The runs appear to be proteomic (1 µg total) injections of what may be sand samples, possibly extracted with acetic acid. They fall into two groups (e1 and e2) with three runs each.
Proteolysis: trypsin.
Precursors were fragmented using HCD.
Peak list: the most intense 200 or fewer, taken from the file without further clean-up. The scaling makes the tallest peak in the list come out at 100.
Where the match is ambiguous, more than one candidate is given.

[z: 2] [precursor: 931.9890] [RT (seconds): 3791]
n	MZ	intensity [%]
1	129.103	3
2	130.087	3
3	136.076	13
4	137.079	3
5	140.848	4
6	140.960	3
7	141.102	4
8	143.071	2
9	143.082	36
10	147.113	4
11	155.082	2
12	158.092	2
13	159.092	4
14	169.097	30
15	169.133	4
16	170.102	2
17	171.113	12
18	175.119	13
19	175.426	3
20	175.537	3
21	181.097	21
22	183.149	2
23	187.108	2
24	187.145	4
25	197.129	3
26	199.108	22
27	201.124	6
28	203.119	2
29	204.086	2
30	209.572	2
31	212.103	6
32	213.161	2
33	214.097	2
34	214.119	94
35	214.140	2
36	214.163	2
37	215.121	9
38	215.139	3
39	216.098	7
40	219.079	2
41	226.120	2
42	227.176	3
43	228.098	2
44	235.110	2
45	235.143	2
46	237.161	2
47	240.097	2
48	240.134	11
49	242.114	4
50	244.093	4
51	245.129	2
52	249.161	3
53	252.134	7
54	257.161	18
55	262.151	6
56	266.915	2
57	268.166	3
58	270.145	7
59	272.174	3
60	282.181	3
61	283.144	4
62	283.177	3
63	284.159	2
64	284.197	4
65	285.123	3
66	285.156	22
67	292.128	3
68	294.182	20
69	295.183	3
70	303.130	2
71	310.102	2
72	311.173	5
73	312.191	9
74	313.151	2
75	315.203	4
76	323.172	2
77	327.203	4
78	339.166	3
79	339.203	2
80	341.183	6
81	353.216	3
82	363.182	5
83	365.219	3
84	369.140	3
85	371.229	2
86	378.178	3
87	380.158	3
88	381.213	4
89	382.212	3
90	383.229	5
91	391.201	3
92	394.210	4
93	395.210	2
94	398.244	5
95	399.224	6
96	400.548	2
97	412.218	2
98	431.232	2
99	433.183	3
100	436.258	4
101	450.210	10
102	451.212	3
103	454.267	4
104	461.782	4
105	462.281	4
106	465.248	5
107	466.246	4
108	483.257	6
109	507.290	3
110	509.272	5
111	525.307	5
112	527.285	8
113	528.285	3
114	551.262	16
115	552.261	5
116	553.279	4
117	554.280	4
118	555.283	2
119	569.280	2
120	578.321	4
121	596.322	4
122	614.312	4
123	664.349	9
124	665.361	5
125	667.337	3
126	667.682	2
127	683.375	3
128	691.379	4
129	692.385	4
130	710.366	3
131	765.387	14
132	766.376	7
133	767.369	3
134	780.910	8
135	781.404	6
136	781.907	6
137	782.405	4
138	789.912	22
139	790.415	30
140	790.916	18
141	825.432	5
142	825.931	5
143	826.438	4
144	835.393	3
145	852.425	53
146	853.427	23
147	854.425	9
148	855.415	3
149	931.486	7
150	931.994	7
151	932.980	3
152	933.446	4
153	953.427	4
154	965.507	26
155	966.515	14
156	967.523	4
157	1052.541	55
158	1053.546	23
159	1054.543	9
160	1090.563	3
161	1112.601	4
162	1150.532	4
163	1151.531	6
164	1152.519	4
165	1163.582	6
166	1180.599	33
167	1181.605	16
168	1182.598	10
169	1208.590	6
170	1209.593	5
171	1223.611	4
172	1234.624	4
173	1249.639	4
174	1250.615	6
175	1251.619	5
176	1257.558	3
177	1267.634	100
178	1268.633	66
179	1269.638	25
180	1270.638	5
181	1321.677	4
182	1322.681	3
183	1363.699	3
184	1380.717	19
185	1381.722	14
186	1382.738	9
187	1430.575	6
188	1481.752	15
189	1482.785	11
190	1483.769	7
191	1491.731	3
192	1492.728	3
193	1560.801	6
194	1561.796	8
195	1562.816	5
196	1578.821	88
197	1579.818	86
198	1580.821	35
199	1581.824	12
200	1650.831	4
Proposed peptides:
- AAAAPTISQSISTLTSGMR (prob. 0.99)
Mods: none
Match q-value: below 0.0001
Stretches of unproven order: G17-M18
Fragment assignments: 1267.634 y12, 214.119 b3, 1578.821 y15, 1579.818 y15 M+1, 1268.633 y12 M+1, 1052.541 y10, 852.425 y8, 143.082 b2, 1580.821 y15 M+2, 1180.599 y11, 790.415 y15(2+) M+1, 169.097 int AP, 965.507 y9, 1269.638 y12 M+2, 853.427 y8 M+1, 1053.546 y10 M+1, 789.912 y15(2+), 199.108 int PT, 285.156 b4, 181.097 int PT-18, 294.182 int PTI-18, 1380.717 y13, 257.161 a4, 790.916 y15(2+) M+2, 551.262 y5, 1181.605 y11 M+1, 1481.752 y14, 1381.722 y13 M+1, 765.387 y7, 966.515 y9 M+1, 175.119 y1, 1581.824 y15 M+3, 171.113 int PT-28, 1482.785 b16-18, 240.134 int AAP, 450.210 y4, 854.425 y8 M+2, 312.191 int PTI, 664.349 y6, 1054.543 y10 M+2, 215.121 b3 M+1, 527.285 int PTISQ, 780.910 y15-18(2+), 1561.796 y15-17, 270.145 int APT, 216.098 int SQ, 252.134 int APT-18, 1483.769 b16-17, 483.257 b6, 1163.582 y11-17, 1250.615 y12-17, 399.224 int PTIS, 201.124 int IS, 1560.801 y15-18, 341.183 int AAPT, 665.361 b8-18, 465.248 b6-18, 825.931 y16(2+) M+1, 1251.619 y12-17 M+1, 383.229 int APTI, 363.182 y3, 552.261 y5 M+1, 825.432 y16(2+), 1270.638 y12 M+3, 311.173 int AAAP, 826.438 y16(2+) M+2, 141.102 int AP-28, 967.523 y9 M+2, 187.145 int TI-28, 614.312 int PTISQS, 683.375 b8, 295.183 int PTI-18 M+1, 528.285 int PTISQ M+1, 451.212 y4 M+1, 1363.699 y13-17, 382.212 b5, 215.139 int TI, 433.183 y4-17, 835.393 y8-17, 197.129 int TI-18, 303.130 int SQS, 158.092 y1-17, 170.102 int AP M+1